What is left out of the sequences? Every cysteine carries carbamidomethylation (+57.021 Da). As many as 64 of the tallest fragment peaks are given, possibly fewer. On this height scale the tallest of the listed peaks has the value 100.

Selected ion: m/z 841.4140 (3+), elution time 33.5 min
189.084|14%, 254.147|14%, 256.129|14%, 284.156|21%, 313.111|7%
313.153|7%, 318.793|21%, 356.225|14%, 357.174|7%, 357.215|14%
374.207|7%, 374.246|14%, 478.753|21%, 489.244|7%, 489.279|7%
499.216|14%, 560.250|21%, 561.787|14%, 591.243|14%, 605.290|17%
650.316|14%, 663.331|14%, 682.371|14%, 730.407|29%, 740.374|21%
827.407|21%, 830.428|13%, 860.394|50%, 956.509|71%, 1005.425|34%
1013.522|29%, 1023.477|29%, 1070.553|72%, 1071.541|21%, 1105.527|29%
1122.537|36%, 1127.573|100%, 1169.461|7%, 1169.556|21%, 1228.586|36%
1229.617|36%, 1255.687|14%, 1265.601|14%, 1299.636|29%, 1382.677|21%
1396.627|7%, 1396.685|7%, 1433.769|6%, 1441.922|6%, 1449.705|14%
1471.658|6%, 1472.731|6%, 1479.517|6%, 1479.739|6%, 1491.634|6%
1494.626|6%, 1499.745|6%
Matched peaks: b2 (189.084), b3-H2O (284.156), y3-H2O (356.225), internal-LNE (357.174), y3-NH3 (357.215), y3 (374.246), y8++ (478.753), y6 (730.407), b8 (860.394), y8 (956.509), y9 (1013.522), b9 (1023.477), y10 (1070.553), b10-NH3 (1105.527), b10 (1122.537), y11 (1127.573), y13 (1299.636), y14-H2O (1382.677), y15 (1499.745)
Assignment: TSLNESLDYVTATGGGPELQDQVK
Reliability: 0.90
Could also be: nothing close
PTMs: none; Chemical formula: C107H172N28O42; Matched intensity: 54%; Bonds covered: 11 of 23; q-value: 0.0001; From protein: Sucrose-phosphate synthase (CEY00_Acc06472, A0A2R6RG28); Organism: Actinidia chinensis; Residues the ladder does not order: T1-S2, L3-D8, A12-T13, P17-E18, L19-D21, Q22-K24

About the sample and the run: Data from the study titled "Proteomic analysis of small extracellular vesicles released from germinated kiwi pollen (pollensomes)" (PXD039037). Species: Actinidia chinensis. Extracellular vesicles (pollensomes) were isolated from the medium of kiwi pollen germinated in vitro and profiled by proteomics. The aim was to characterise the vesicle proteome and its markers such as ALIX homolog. Recorded for this sample: material: extracellular vesicles from pollen; treatment: germinated pollen; medium: germination medium (10% sucrose, boric acid, calcium nitrate). The digest was prepared with trypsin. Mass spectrometer: TripleTOF 6600.